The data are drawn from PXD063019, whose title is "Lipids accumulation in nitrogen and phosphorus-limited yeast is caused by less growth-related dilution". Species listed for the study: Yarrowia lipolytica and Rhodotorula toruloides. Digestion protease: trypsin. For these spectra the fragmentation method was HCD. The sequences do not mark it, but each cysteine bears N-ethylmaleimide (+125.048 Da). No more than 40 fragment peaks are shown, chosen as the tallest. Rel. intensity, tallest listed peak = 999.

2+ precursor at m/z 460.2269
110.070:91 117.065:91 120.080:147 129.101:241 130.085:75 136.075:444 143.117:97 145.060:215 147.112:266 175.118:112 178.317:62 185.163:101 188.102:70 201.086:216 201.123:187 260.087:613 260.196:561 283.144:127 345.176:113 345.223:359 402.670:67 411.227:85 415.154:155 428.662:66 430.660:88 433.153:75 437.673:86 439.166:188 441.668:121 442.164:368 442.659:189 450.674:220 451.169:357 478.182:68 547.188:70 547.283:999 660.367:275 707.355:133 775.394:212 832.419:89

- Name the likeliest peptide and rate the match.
  1) SGDISDLGR, very high, 99%

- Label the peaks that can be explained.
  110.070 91 ?
117.065 91 a2
120.080 147 ?
129.101 241 ?
130.085 75 ?
136.075 444 ?
143.117 97 ?
145.060 215 b2
147.112 266 ?
175.118 112 y1
178.317 62 ?
185.163 101 ?
188.102 70 ?
201.086 216 ?
201.123 187 ?
260.087 613 b3
260.196 561 ?
283.144 127 ?
345.176 113 ?
345.223 359 y3
402.670 67 ?
411.227 85 ?
415.154 155 ?
428.662 66 ?
430.660 88 ?
433.153 75 ?
437.673 86 ?
439.166 188 ?
441.668 121 ?
442.164 368 ?
442.659 189 ?
450.674 220 ?
451.169 357 ?
478.182 68 ?
547.188 70 ?
547.283 999 y5
660.367 275 y6
707.355 133 ?
775.394 212 y7
832.419 89 y8